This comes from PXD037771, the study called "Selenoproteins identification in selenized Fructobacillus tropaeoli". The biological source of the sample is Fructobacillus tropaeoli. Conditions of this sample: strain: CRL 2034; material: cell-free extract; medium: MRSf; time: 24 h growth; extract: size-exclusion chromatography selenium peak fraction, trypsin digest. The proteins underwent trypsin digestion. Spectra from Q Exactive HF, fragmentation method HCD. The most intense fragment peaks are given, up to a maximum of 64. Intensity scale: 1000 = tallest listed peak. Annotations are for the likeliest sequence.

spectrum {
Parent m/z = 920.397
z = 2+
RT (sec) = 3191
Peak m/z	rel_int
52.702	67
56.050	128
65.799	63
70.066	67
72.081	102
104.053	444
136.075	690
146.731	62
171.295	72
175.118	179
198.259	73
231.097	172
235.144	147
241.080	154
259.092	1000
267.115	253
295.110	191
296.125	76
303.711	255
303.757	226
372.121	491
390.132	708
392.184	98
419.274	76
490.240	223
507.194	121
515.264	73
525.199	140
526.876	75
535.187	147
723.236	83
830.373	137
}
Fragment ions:
175.12 y1
490.24 y3
830.37 y7
259.09 b2
390.13 b3
241.08 b2-H2O
372.12 b3-H2O
535.19 b4-H2O
231.10 a2
267.12 int. MY-CO
295.11 int. MY
70.07 immonium P
72.08 immonium V
104.05 immonium M
136.08 immonium Y
Ranking: {"EEMYVGTEAPGADWER": "strong, 90%"}
Modifications: none
Intensity explained: 73%
Bond coverage: 5 of 15
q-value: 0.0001
Source protein: Valine--tRNA ligase (valS, A0A3F3GZL7)
Protein positions: 439-454
Order taken from the database: Y4-A9, P10-D13, W14-E15